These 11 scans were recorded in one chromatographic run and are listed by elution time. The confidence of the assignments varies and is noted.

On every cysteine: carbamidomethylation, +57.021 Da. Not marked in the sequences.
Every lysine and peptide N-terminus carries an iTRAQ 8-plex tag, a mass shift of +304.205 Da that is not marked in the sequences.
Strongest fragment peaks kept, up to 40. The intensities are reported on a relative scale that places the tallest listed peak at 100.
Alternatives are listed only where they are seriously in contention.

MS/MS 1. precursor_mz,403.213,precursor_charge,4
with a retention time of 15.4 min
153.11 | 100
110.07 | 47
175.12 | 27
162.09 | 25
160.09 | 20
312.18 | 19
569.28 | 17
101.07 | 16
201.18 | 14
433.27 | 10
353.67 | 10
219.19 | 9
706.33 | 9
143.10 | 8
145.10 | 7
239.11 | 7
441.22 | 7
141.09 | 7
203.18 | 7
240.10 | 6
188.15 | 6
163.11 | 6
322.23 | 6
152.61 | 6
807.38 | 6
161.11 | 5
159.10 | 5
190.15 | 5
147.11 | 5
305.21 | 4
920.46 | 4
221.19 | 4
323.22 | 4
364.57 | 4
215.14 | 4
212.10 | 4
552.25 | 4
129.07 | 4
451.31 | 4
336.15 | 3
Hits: {"QQELTHQEHR": 0.99}
Formula: C60[13C]7H108N23[15N]O22; Calculated monoisotopic mass: 1608.8275 Da; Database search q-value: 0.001; Source protein: Vinculin (VCL, P18206); Stretches of unproven order: Q2-E3
Peak identities:
153.11 | 100 (none)
110.07 | 47 (immonium H)
175.12 | 27 (y1)
162.09 | 25 (none)
160.09 | 20 (none)
312.18 | 19 (y2)
569.28 | 17 (y4)
101.07 | 16 (immonium Q)
201.18 | 14 (none)
433.27 | 10 (b1)
353.67 | 10 (y5²⁺)
219.19 | 9 (none)
706.33 | 9 (y5)
143.10 | 8 (none)
145.10 | 7 (none)
239.11 | 7 (none)
441.22 | 7 (y3)
141.09 | 7 (none)
203.18 | 7 (none)
240.10 | 6 (none)
188.15 | 6 (none)
163.11 | 6 (none)
322.23 | 6 (none)
152.61 | 6 (none)
807.38 | 6 (y6)
161.11 | 5 (none)
159.10 | 5 (none)
190.15 | 5 (none)
147.11 | 5 (none)
305.21 | 4 (intact tag)
920.46 | 4 (y7)
221.19 | 4 (none)
323.22 | 4 (none)
364.57 | 4 (none)
215.14 | 4 (none)
212.10 | 4 (none)
552.25 | 4 (y4-NH3)
129.07 | 4 (none)
451.31 | 4 (none)
336.15 | 3 (none)

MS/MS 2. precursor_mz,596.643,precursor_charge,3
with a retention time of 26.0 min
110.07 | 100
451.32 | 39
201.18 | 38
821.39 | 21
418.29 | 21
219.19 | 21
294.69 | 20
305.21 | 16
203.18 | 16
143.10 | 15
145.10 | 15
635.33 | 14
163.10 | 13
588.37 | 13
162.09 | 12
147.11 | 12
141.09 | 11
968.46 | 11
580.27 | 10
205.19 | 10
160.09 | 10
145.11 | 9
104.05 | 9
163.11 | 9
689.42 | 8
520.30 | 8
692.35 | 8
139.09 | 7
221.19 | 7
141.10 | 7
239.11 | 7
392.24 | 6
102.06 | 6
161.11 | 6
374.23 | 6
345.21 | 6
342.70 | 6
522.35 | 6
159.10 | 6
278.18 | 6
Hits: {"SQN(+0.98)GEFMTHK": 0.98}
Formula: C63[13C]14H122N20[15N]2O24S; Calculated monoisotopic mass: 1786.9133 Da; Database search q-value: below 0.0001; Source protein: Caldesmon (CALD1, Q05682); Stretches of unproven order: none
Peak identities:
110.07 | 100 (immonium H)
451.32 | 39 (y1)
201.18 | 38 (none)
821.39 | 21 (b5)
418.29 | 21 (none)
219.19 | 21 (none)
294.69 | 20 (y2²⁺)
305.21 | 16 (intact tag)
203.18 | 16 (none)
143.10 | 15 (none)
145.10 | 15 (none)
635.33 | 14 (b3)
163.10 | 13 (none)
588.37 | 13 (y2)
162.09 | 12 (none)
147.11 | 12 (none)
141.09 | 11 (none)
968.46 | 11 (b6)
580.27 | 10 (none)
205.19 | 10 (none)
160.09 | 10 (none)
145.11 | 9 (none)
104.05 | 9 (immonium M)
163.11 | 9 (none)
689.42 | 8 (y3)
520.30 | 8 (b2)
692.35 | 8 (b4)
139.09 | 7 (none)
221.19 | 7 (none)
141.10 | 7 (none)
239.11 | 7 (internal TH)
392.24 | 6 (b1)
102.06 | 6 (immonium E)
161.11 | 6 (none)
374.23 | 6 (none)
345.21 | 6 (y3²⁺)
342.70 | 6 (none)
522.35 | 6 (none)
159.10 | 6 (none)
278.18 | 6 (none)

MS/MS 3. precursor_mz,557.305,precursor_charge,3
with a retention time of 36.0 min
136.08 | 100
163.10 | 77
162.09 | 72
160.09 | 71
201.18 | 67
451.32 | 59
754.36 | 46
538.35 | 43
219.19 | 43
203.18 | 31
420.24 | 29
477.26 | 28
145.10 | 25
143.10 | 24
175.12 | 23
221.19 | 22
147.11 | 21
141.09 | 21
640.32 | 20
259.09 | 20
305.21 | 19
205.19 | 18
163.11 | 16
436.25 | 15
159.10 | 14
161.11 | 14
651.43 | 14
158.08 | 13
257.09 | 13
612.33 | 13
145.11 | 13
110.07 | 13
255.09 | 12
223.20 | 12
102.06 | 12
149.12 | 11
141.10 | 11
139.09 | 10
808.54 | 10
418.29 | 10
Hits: {"DGYNYTLSK isolated at M+1": 0.99}
Formula: C61[13C]14H117N17[15N]2O23; Calculated monoisotopic mass: 1667.8980 Da; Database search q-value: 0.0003; Source protein: Protein S100-A11 (S100A11, P31949); Stretches of unproven order: Y5-T6
Peak identities:
136.08 | 100 (immonium Y)
163.10 | 77 (none)
162.09 | 72 (none)
160.09 | 71 (none)
201.18 | 67 (none)
451.32 | 59 (y1)
754.36 | 46 (b4)
538.35 | 43 (y2)
219.19 | 43 (none)
203.18 | 31 (none)
420.24 | 29 (b1)
477.26 | 28 (b2)
145.10 | 25 (none)
143.10 | 24 (none)
175.12 | 23 (none)
221.19 | 22 (none)
147.11 | 21 (none)
141.09 | 21 (none)
640.32 | 20 (b3)
259.09 | 20 (none)
305.21 | 19 (intact tag)
205.19 | 18 (none)
163.11 | 16 (none)
436.25 | 15 (none)
159.10 | 14 (none)
161.11 | 14 (none)
651.43 | 14 (y3)
158.08 | 13 (none)
257.09 | 13 (none)
612.33 | 13 (a3)
145.11 | 13 (none)
110.07 | 13 (none)
255.09 | 12 (none)
223.20 | 12 (none)
102.06 | 12 (none)
149.12 | 11 (none)
141.10 | 11 (none)
139.09 | 10 (none)
808.54 | 10 (none)
418.29 | 10 (none)

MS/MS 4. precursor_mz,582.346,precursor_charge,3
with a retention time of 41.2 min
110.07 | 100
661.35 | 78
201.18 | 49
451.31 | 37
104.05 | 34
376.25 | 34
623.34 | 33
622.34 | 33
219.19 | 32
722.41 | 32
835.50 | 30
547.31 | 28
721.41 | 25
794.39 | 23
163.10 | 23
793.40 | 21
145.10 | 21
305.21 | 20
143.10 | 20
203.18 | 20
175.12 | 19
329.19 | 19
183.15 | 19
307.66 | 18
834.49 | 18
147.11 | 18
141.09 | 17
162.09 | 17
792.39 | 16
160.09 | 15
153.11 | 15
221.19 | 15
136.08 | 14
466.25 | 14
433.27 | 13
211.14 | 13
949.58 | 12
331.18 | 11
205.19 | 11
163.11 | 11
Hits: none found

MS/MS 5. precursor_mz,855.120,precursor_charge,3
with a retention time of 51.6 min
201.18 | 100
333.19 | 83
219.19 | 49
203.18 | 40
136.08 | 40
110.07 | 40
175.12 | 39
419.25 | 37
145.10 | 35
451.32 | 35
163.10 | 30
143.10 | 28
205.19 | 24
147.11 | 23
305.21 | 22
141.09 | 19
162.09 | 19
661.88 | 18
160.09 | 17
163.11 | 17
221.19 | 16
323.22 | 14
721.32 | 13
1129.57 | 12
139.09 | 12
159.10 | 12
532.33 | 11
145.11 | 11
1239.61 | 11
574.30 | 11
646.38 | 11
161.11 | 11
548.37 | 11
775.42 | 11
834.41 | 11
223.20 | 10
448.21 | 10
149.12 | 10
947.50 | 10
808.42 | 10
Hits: {"NLNEKDYELLCLDGTR isolated at M+2": 0.99}
Formula: C96[13C]14H181N29[15N]2O36S; Calculated monoisotopic mass: 2560.3417 Da; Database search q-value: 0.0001; Source protein: Serotransferrin (TF, P02787); Stretches of unproven order: K5-D6, Y7-E8, C11-L12, G14-T15
Peak identities:
201.18 | 100 (none)
333.19 | 83 (y3)
219.19 | 49 (none)
203.18 | 40 (none)
136.08 | 40 (immonium Y)
110.07 | 40 (none)
175.12 | 39 (y1)
419.25 | 37 (b1)
145.10 | 35 (none)
451.32 | 35 (none)
163.10 | 30 (none)
143.10 | 28 (none)
205.19 | 24 (none)
147.11 | 23 (none)
305.21 | 22 (intact tag)
141.09 | 19 (none)
162.09 | 19 (none)
661.88 | 18 (b6²⁺)
160.09 | 17 (none)
163.11 | 17 (none)
221.19 | 16 (none)
323.22 | 14 (none)
721.32 | 13 (y6)
1129.57 | 12 (none)
139.09 | 12 (none)
159.10 | 12 (none)
532.33 | 11 (b2)
145.11 | 11 (none)
1239.61 | 11 (y10)
574.30 | 11 (none)
646.38 | 11 (b3)
161.11 | 11 (none)
548.37 | 11 (none)
775.42 | 11 (b4)
834.41 | 11 (y7)
223.20 | 10 (none)
448.21 | 10 (y4)
149.12 | 10 (none)
947.50 | 10 (y8)
808.42 | 10 (none)

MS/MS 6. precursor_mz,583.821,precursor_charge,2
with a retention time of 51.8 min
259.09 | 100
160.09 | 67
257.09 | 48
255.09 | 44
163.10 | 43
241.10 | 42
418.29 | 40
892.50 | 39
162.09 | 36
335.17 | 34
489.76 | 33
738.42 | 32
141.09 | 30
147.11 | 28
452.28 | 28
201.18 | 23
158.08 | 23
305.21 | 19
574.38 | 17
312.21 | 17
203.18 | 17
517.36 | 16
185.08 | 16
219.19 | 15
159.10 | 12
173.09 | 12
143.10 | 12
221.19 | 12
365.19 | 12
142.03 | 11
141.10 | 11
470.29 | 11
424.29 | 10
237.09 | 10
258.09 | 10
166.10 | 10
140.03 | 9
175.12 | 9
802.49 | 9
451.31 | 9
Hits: {"IVGLDQM(+15.99)A": 0.65}
Peak identities:
259.09 | 100 (none)
160.09 | 67 (none)
257.09 | 48 (none)
255.09 | 44 (none)
163.10 | 43 (none)
241.10 | 42 (none)
418.29 | 40 (b1)
892.50 | 39 (none)
162.09 | 36 (none)
335.17 | 34 (none)
489.76 | 33 (none)
738.42 | 32 (none)
141.09 | 30 (none)
147.11 | 28 (none)
452.28 | 28 (none)
201.18 | 23 (none)
158.08 | 23 (none)
305.21 | 19 (intact tag)
574.38 | 17 (b3)
312.21 | 17 (none)
203.18 | 17 (none)
517.36 | 16 (b2)
185.08 | 16 (none)
219.19 | 15 (none)
159.10 | 12 (none)
173.09 | 12 (y2-CH4SO)
143.10 | 12 (none)
221.19 | 12 (none)
365.19 | 12 (none)
142.03 | 11 (none)
141.10 | 11 (none)
470.29 | 11 (none)
424.29 | 10 (none)
237.09 | 10 (y2)
258.09 | 10 (none)
166.10 | 10 (none)
140.03 | 9 (none)
175.12 | 9 (none)
802.49 | 9 (b5)
451.31 | 9 (none)

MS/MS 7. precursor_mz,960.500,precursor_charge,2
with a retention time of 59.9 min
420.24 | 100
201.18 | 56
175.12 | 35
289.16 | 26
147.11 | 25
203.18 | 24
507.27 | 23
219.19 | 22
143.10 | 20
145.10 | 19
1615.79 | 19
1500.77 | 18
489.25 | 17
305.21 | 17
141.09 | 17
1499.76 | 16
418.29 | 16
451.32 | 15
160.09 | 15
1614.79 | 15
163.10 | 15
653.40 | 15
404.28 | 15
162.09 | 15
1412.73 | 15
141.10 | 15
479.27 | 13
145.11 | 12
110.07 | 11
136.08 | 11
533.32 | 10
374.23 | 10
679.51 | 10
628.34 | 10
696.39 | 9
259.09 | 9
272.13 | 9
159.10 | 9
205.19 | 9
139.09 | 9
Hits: {"DSPIQCIQAIAENR isolated at M+1": 0.75}
Peak identities:
420.24 | 100 (b1)
201.18 | 56 (none)
175.12 | 35 (y1)
289.16 | 26 (y2)
147.11 | 25 (none)
203.18 | 24 (none)
507.27 | 23 (b2)
219.19 | 22 (none)
143.10 | 20 (none)
145.10 | 19 (none)
1615.79 | 19 (none)
1500.77 | 18 (y13 M+1)
489.25 | 17 (y4)
305.21 | 17 (none)
141.09 | 17 (none)
1499.76 | 16 (y13)
418.29 | 16 (none)
451.32 | 15 (none)
160.09 | 15 (none)
1614.79 | 15 (none)
163.10 | 15 (none)
653.40 | 15 (none)
404.28 | 15 (none)
162.09 | 15 (none)
1412.73 | 15 (y12)
141.10 | 15 (none)
479.27 | 13 (a2)
145.11 | 12 (none)
110.07 | 11 (none)
136.08 | 11 (none)
533.32 | 10 (none)
374.23 | 10 (none)
679.51 | 10 (none)
628.34 | 10 (none)
696.39 | 9 (none)
259.09 | 9 (none)
272.13 | 9 (y2-NH3)
159.10 | 9 (none)
205.19 | 9 (none)
139.09 | 9 (none)

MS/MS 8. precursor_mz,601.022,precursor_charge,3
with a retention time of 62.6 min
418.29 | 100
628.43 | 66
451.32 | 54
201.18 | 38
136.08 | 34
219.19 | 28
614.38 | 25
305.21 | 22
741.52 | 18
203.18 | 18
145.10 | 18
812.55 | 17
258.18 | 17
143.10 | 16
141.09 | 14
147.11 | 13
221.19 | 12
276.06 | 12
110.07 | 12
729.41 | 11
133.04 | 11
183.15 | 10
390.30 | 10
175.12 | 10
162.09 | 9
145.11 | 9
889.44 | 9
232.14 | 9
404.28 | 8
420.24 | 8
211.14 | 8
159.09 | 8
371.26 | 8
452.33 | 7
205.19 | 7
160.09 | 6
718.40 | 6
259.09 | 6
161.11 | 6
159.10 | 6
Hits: {"LPLLAVCDYK isolated at M+1": 0.99}
Formula: C69[13C]14H138N18[15N]2O21S; Calculated monoisotopic mass: 1799.0477 Da; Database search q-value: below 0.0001; Source protein: Plectin (PLEC, Q15149); Stretches of unproven order: P2-L3
Peak identities:
418.29 | 100 (b1)
628.43 | 66 (b3)
451.32 | 54 (y1)
201.18 | 38 (none)
136.08 | 34 (immonium Y)
219.19 | 28 (none)
614.38 | 25 (y2)
305.21 | 22 (intact tag)
741.52 | 18 (b4)
203.18 | 18 (none)
145.10 | 18 (none)
812.55 | 17 (b5)
258.18 | 17 (none)
143.10 | 16 (none)
141.09 | 14 (none)
147.11 | 13 (none)
221.19 | 12 (none)
276.06 | 12 (internal CD)
110.07 | 12 (none)
729.41 | 11 (y3)
133.04 | 11 (immonium C(cam))
183.15 | 10 (internal PL-CO)
390.30 | 10 (a1)
175.12 | 10 (none)
162.09 | 9 (none)
145.11 | 9 (none)
889.44 | 9 (y4)
232.14 | 9 (none)
404.28 | 8 (none)
420.24 | 8 (none)
211.14 | 8 (internal PL)
159.09 | 8 (none)
371.26 | 8 (none)
452.33 | 7 (none)
205.19 | 7 (none)
160.09 | 6 (none)
718.40 | 6 (none)
259.09 | 6 (none)
161.11 | 6 (none)
159.10 | 6 (none)

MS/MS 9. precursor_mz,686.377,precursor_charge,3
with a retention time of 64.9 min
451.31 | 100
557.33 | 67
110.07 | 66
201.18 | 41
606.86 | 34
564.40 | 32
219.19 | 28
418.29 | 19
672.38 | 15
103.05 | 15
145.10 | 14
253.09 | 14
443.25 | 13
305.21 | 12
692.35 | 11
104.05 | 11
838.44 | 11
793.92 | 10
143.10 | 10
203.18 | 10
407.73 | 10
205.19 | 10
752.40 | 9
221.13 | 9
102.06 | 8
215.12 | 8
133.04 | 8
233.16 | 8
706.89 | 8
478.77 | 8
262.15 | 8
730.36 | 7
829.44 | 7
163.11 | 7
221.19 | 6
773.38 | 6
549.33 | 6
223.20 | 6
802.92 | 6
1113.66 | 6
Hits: {"LMHQAALLGQALQDSR isolated at M+1": 0.45}
Peak identities:
451.31 | 100 (none)
557.33 | 67 (none)
110.07 | 66 (immonium H)
201.18 | 41 (none)
606.86 | 34 (none)
564.40 | 32 (none)
219.19 | 28 (none)
418.29 | 19 (b1)
672.38 | 15 (none)
103.05 | 15 (none)
145.10 | 14 (none)
253.09 | 14 (none)
443.25 | 13 (b5²⁺)
305.21 | 12 (intact tag)
692.35 | 11 (none)
104.05 | 11 (immonium M)
838.44 | 11 (none)
793.92 | 10 (none)
143.10 | 10 (none)
203.18 | 10 (none)
407.73 | 10 (b4²⁺)
205.19 | 10 (none)
752.40 | 9 (none)
221.13 | 9 (none)
102.06 | 8 (none)
215.12 | 8 (none)
133.04 | 8 (none)
233.16 | 8 (none)
706.89 | 8 (none)
478.77 | 8 (b6²⁺)
262.15 | 8 (y2)
730.36 | 7 (none)
829.44 | 7 (none)
163.11 | 7 (none)
221.19 | 6 (none)
773.38 | 6 (none)
549.33 | 6 (b2)
223.20 | 6 (none)
802.92 | 6 (none)
1113.66 | 6 (none)

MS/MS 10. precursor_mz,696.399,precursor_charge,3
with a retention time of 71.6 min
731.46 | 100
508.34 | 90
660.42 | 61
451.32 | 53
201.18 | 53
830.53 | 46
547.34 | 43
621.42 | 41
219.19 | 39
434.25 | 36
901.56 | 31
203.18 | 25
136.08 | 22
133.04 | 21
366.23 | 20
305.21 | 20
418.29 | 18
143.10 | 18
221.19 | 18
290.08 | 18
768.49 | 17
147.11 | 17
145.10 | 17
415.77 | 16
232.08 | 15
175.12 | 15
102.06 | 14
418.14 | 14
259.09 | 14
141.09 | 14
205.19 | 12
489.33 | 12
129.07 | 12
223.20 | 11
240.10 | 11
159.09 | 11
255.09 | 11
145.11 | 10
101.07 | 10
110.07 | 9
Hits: {"ELLAVACEQFLGK isolated at M+1": 0.99}
Formula: C80[13C]14H156N22[15N]2O26S; Calculated monoisotopic mass: 2085.1754 Da; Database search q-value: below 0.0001; Source protein: Flotillin-2 (FLOT2, Q14254); Stretches of unproven order: C7-Q9
Peak identities:
731.46 | 100 (b4)
508.34 | 90 (y2)
660.42 | 61 (b3)
451.32 | 53 (y1)
201.18 | 53 (none)
830.53 | 46 (b5)
547.34 | 43 (b2)
621.42 | 41 (y3)
219.19 | 39 (none)
434.25 | 36 (b1)
901.56 | 31 (b6)
203.18 | 25 (none)
136.08 | 22 (none)
133.04 | 21 (immonium C(cam))
366.23 | 20 (none)
305.21 | 20 (intact tag)
418.29 | 18 (none)
143.10 | 18 (none)
221.19 | 18 (none)
290.08 | 18 (internal CE)
768.49 | 17 (y4)
147.11 | 17 (none)
145.10 | 17 (none)
415.77 | 16 (none)
232.08 | 15 (internal AC)
175.12 | 15 (none)
102.06 | 14 (immonium E)
418.14 | 14 (internal CEQ)
259.09 | 14 (none)
141.09 | 14 (none)
205.19 | 12 (none)
489.33 | 12 (none)
129.07 | 12 (none)
223.20 | 11 (none)
240.10 | 11 (none)
159.09 | 11 (none)
255.09 | 11 (none)
145.11 | 10 (none)
101.07 | 10 (immonium Q)
110.07 | 9 (none)

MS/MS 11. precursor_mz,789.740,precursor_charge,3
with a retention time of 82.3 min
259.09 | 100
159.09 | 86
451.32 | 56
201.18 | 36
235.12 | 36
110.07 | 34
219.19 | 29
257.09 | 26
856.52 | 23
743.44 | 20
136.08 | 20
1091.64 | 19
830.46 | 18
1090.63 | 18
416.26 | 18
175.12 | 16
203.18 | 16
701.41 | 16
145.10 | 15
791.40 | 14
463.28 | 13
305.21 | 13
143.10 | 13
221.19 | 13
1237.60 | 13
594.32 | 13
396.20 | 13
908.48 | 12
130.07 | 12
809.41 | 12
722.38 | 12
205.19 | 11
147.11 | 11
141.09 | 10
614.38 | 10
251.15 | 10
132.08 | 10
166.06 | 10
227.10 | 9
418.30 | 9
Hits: {"SAMQSVVDDWIESYK isolated at M+1": 0.99}
Formula: C91[13C]14H164N24[15N]2O33S; Calculated monoisotopic mass: 2365.2085 Da; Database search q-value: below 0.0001; Stretches of unproven order: S1-A2, V7-D9, W10-I11
Peak identities:
259.09 | 100 (none)
159.09 | 86 (immonium W)
451.32 | 56 (y1)
201.18 | 36 (none)
235.12 | 36 (none)
110.07 | 34 (none)
219.19 | 29 (none)
257.09 | 26 (none)
856.52 | 23 (none)
743.44 | 20 (none)
136.08 | 20 (immonium Y)
1091.64 | 19 (none)
830.46 | 18 (y4)
1090.63 | 18 (none)
416.26 | 18 (none)
175.12 | 16 (none)
203.18 | 16 (none)
701.41 | 16 (y3)
145.10 | 15 (none)
791.40 | 14 (b5-H2O)
463.28 | 13 (b2)
305.21 | 13 (intact tag)
143.10 | 13 (none)
221.19 | 13 (none)
1237.60 | 13 (b9)
594.32 | 13 (b3)
396.20 | 13 (none)
908.48 | 12 (b6)
130.07 | 12 (none)
809.41 | 12 (b5)
722.38 | 12 (b4)
205.19 | 11 (none)
147.11 | 11 (none)
141.09 | 10 (none)
614.38 | 10 (y2)
251.15 | 10 (none)
132.08 | 10 (none)
166.06 | 10 (none)
227.10 | 9 (none)
418.30 | 9 (none)

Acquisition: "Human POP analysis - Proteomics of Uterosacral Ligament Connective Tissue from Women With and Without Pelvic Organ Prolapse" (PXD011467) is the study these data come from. Taxon: Homo sapiens. Recorded for this sample: material: uterosacral ligament connective tissue. Proteolysis: trypsin. Measurements were performed with Q Exactive as the instrument.